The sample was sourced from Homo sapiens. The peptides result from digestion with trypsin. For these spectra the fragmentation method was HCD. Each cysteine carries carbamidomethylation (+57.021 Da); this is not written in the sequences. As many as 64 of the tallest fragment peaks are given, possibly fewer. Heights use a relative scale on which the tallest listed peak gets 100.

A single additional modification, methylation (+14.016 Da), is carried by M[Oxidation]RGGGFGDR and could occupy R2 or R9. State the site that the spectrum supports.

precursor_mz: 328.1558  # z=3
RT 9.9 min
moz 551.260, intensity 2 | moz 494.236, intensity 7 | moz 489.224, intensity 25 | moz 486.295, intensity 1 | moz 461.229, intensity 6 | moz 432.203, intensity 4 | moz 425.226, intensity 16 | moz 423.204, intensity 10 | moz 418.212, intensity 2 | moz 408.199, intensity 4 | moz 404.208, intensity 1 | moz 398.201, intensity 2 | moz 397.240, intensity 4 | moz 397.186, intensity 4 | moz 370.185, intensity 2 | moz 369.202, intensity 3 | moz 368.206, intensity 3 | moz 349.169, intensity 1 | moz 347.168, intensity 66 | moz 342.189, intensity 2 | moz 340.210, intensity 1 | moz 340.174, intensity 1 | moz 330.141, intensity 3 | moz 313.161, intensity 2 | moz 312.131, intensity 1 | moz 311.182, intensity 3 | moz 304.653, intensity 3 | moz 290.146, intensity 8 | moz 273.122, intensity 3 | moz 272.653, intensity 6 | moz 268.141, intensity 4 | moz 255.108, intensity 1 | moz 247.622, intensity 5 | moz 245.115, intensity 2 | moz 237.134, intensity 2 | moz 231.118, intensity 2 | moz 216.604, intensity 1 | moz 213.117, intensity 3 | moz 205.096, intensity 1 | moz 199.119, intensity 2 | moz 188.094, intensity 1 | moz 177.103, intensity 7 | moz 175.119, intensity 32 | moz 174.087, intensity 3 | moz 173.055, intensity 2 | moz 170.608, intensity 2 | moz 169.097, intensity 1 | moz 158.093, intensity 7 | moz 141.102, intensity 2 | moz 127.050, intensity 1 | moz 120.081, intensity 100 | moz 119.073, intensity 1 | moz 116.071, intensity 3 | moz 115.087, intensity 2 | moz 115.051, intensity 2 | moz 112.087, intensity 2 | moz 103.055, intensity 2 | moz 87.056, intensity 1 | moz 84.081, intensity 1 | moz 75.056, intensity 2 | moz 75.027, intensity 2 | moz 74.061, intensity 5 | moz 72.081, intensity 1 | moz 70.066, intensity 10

Checked against y1 at 175.119, y3 at 347.168 and b5 at 489.224: R2 fits, no fit for R9. Site: R2. Peptide: M[Oxidation]R[Methyl]GGGFGDR.

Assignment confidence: near certain
Peak annotations:
y1 175.119
y2 290.146
y3 347.168
y3^2 174.087
y4 494.236
y4^2 247.622
y5 551.260
y8^2 418.212
b3^2 188.094
b4 432.203
b4^2 216.604
b5 489.224
b5^2 245.115
y1-NH3 158.093
y2-NH3 273.122
y3-NH3 330.141
b3-CH4SO 311.182
b4-CH4SO 368.206
b5-CH4SO 425.226
a4 404.208
a5 461.229
GG-CO internal 87.056
GG internal 115.051
GD internal 173.055
GF-CO internal 177.103
GF internal 205.096
R[Methyl]GGG internal 342.189
immonium R-NH3 112.087
immonium F 120.081